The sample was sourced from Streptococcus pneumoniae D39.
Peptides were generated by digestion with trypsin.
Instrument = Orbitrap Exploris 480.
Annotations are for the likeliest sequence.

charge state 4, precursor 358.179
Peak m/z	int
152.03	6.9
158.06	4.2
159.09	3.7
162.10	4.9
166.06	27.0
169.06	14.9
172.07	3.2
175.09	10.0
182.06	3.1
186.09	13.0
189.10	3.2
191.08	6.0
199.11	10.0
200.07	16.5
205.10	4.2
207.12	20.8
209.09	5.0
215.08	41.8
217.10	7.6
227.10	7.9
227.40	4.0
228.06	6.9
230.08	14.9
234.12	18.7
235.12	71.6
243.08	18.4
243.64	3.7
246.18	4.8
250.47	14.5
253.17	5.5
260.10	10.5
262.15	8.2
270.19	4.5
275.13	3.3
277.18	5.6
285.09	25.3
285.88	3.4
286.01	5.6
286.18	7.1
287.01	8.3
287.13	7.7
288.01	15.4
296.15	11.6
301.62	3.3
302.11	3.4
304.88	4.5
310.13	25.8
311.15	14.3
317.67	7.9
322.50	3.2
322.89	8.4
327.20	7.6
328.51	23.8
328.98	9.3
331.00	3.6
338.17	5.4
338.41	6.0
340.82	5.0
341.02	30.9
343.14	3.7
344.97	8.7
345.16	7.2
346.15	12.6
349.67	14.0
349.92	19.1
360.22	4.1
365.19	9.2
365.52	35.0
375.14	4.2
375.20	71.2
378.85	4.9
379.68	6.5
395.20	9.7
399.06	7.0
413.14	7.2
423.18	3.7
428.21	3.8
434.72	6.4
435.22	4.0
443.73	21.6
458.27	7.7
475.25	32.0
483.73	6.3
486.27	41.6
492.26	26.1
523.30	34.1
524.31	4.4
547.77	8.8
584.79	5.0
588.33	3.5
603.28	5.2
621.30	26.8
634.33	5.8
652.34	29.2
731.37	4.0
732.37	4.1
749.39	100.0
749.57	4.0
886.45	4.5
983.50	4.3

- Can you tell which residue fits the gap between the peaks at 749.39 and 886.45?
  The step is 137.06; histidine (H) has residue mass 137.06 and matches it.

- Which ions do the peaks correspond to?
  y4+ (523.30), y4++ (262.15), y5+ (652.34), y6+ (749.39), y6++ (375.20), y6+++ (250.47), y7+ (886.45), y7++ (443.73), y7+++ (296.15), y8+ (983.50), y8++ (492.26), y8+++ (328.51), y2-NH3+ (286.18), y5-H2O+ (634.33), y5-H2O++ (317.67), y6-NH3+ (732.37), y7-H2O++ (434.72), y7-NH3++ (435.22), y9-NH3++ (547.77), b3-NH3+ (302.11), a2+ (234.12)

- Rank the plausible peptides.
  1. NFGQPHPEGYRK - 99%

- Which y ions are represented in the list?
  y4, y5, y6, y7 and y8.

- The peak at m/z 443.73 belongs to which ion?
  m/z 443.73: y7++, the last 7 residues (HPEGYRK), charge 2+.